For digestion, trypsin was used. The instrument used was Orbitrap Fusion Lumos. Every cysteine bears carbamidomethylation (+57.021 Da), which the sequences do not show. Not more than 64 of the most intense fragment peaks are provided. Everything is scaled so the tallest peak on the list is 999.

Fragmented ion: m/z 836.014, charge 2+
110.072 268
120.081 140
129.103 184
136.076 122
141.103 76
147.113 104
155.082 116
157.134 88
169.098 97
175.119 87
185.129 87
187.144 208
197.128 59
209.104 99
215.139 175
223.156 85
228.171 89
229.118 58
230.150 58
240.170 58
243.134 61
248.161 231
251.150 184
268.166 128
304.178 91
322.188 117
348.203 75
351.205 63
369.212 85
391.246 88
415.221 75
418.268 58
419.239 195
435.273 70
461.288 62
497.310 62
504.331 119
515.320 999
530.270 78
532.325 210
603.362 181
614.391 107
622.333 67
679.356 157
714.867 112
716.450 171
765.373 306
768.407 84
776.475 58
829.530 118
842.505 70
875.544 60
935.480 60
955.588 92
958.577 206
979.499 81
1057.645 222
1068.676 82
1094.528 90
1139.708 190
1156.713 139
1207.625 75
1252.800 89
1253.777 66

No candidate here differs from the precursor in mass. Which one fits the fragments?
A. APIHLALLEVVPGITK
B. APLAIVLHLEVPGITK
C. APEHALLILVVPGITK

Select A (APIHLALLEVVPGITK). How many b and y ions does each candidate match? 20 for A, 10 for B and 10 for C.

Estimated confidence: secure, 99%
Explained peaks: 110.072 is imm(H) | 129.103 is y1-H2O | 141.103 is a2 | 147.113 is y1 | 155.082 is int(PG) | 157.134 is int(LA-CO) | 169.098 is b2 | 185.129 is int(LA) | 187.144 is int(IT-CO) | 197.128 is int(VP) | 215.139 is int(IT) | 223.156 is int(IH-CO) | 229.118 is int(EV) | 230.150 is y2-H2O | 243.134 is int(LE) | 248.161 is y2 | 251.150 is int(IH) | 268.166 is int(PGI) | 322.188 is int(HLA) | 348.203 is int(PIH) | 369.212 is int(PGIT) | 391.246 is a4 | 418.268 is y4 | 419.239 is b4 | 435.273 is int(IHLA) | 461.288 is int(PIHL) | 497.310 is y5-H2O | 504.331 is a5 | 515.320 is y5 | 532.325 is b5 | 603.362 is b6 | 614.391 is y6 | 716.450 is b7 | 829.530 is b8 | 842.505 is y8 | 955.588 is y9 | 958.577 is b9 | 1057.645 is b10 | 1068.676 is y10 | 1139.708 is y11 | 1156.713 is b11 | 1252.800 is y12 | 1253.777 is b12